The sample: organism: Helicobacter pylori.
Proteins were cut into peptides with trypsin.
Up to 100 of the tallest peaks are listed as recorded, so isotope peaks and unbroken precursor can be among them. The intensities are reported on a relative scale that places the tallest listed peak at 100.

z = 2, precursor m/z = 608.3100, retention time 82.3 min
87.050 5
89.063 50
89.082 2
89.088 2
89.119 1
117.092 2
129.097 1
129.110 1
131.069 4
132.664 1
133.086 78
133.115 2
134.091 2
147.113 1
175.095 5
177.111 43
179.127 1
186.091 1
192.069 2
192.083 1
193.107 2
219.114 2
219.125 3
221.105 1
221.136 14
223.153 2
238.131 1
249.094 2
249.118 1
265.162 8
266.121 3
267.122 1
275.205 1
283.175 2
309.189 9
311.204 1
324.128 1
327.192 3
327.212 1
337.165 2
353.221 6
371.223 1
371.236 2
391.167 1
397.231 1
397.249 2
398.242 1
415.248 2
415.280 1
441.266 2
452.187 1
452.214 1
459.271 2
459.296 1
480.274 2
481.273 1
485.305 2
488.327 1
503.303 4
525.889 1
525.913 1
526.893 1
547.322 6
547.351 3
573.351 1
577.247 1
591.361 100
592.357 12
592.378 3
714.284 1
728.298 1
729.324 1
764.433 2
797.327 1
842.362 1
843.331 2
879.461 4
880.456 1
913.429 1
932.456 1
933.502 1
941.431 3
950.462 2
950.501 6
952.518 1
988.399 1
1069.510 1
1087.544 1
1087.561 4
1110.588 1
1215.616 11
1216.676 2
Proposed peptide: (cam)-AHADFENVKK (confidence 0.40)
Neutral mass: 1214.605 Da
Peak labels: 147.11 y1, 275.21 y2, 488.33 y4, 309.19 y5(2+), 764.43 y6, 879.46 y7, 950.50 y8, 1087.56 y9, 266.12 b2, 337.17 b3, 452.19 b4, 728.30 b6, 842.36 b7, 941.43 b8, 1069.51 b9, 238.13 a2, 1215.62 precursor